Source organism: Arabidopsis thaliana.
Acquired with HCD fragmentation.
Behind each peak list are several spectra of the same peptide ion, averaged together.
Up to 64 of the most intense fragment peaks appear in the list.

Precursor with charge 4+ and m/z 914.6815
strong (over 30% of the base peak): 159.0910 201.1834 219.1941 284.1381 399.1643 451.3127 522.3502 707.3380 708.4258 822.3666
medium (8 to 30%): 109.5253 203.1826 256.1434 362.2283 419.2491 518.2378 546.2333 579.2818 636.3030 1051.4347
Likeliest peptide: [+304.2054]-GGC[+57.0215]GADNDSGDGSGLMSSIPWDFFNVWAK[+304.2054] (0.90)
Theoretical neutral mass: 3654.6969 Da
Bonds covered: 10 of 28
Source protein: Ferredoxin-dependent glutamate synthase 1, chloroplastic/mitochondrial (GLU1, Q9ZNZ7)
Position in protein: 137-165
Taxon: Arabidopsis thaliana
Residues the ladder does not order: N7-D8, S9-V26
Peak annotations:
mz,ion
451.31,y1
522.35,y2
708.43,y3
362.23,b1
419.25,b2
579.28,b3
636.30,b4
707.34,b5
822.37,b6
1051.43,b8
256.14,internal-PW-CO
284.14,internal-PW
399.16,internal-PWD
546.23,internal-PWDF
159.09,immonium W